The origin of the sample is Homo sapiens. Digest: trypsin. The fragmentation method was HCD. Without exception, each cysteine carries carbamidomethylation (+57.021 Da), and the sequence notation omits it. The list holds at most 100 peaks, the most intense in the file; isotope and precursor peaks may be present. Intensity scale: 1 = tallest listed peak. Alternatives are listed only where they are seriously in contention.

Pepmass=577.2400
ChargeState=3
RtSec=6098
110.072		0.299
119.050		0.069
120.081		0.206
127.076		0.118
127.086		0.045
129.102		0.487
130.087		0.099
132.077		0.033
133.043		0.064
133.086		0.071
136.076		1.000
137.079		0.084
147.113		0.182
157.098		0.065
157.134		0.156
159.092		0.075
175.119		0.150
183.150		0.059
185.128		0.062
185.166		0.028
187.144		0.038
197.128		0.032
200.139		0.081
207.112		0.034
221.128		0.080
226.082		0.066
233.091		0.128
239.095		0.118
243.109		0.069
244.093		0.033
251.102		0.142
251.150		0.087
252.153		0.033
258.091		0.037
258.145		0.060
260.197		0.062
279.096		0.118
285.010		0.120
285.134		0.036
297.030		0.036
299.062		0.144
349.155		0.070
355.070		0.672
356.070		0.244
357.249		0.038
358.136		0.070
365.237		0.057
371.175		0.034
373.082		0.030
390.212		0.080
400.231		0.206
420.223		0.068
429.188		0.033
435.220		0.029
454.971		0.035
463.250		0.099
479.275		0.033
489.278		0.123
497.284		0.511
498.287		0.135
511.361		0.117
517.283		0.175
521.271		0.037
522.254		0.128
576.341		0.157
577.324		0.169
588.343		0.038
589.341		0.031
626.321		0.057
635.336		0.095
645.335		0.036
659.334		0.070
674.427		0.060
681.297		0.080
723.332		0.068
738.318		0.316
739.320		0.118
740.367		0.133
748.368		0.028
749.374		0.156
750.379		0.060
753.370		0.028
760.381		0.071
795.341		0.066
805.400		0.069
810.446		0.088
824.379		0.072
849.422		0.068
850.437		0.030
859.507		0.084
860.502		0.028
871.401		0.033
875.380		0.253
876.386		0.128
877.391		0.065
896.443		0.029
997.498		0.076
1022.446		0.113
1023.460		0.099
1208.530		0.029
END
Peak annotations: 110.072 -> H immonium | 120.081 -> F immonium | 133.043 -> C(cam) immonium | 136.076 -> Y immonium | 137.079 -> Y immonium iso1 | 159.092 -> W immonium | 175.119 -> y1 | 251.102 -> a2 | 279.096 -> b2 | 420.223 -> y4 | 429.188 -> y8-H2O^2+ | 521.271 -> y5 | 681.297 -> y6 | 738.318 -> y7 | 739.320 -> y7 iso1 | 875.380 -> y8 | 876.386 -> y8 iso1 | 877.391 -> y8 iso2 | 1022.446 -> y9 | 1208.530 -> y10
Proposed peptide: YDN[Deamidated]QWFHGCTSTGR
Confidence in the match: 0.55
Also possible: YDNQ[Deamidated]WFHGCTSTGR - 0.40
Too few site-determining ions to place the modification firmly.
Protein's organism: Homo sapiens